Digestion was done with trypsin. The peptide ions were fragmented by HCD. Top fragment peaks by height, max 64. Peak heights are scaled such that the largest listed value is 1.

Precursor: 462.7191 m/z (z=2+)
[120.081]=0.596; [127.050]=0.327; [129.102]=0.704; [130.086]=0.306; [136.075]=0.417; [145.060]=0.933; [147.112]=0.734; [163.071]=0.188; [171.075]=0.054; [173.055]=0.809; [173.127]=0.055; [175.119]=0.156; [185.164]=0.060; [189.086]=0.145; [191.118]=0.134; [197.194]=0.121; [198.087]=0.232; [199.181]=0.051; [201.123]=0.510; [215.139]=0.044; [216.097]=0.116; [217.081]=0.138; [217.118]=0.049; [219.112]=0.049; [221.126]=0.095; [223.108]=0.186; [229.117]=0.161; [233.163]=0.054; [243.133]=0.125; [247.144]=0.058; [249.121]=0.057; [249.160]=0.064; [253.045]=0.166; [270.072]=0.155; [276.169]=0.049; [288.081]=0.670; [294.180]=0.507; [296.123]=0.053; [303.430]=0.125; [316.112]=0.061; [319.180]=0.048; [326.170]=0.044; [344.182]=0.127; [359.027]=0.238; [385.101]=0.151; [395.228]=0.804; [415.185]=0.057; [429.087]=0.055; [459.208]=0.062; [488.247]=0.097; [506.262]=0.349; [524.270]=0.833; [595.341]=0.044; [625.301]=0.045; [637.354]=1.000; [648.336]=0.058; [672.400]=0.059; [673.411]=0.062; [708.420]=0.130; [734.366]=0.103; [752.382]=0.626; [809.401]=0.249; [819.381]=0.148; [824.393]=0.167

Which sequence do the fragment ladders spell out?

Charge 2+ and m/z 462.7191 put the neutral mass of the precursor at 923.424 Da.

From the C-terminus, the y series, with water plus one proton (19.018) as its origin:
y1 147.112: +128.094 = K
y2 294.180: +147.068 = F
y3 395.228: +101.048 = T
y4 524.270: +129.042 = E
y5 637.354: +113.084 = L/I
y6 752.382: +115.028 = D
y7 809.401: +57.019 = G
MH+ minus the last y ion: 115.03 = D

b ions: N-terminus first, starting mass one proton (1.007):
b2 173.055: +172.048 = perhaps D + G (order unknown)
b3 288.081: +115.026 = D

The peptide matched here is DGDLETFK; its mass is calculated as 923.424 Da. The ladders do not distinguish L from I.

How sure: 0.99
Annotated peaks: 120.081 = imm F | 129.102 = y1-H2O | 130.086 = y1-NH3 | 145.060 = a2 | 147.112 = y1 | 173.055 = b2 | 201.123 = DL-CO internal | 215.139 = LE-CO internal | 221.126 = TF-CO internal | 229.117 = DL internal | 243.133 = LE internal | 249.121 = TF internal | 270.072 = b3-H2O | 276.169 = y2-H2O | 288.081 = b3 | 294.180 = y2 | 319.180 = y5^2 | 326.170 = LET-H2O internal | 344.182 = LET internal | 395.228 = y3 | 459.208 = DLET internal | 506.262 = y4-H2O | 524.270 = y4 | 637.354 = y5 | 734.366 = y6-H2O | 752.382 = y6 | 809.401 = y7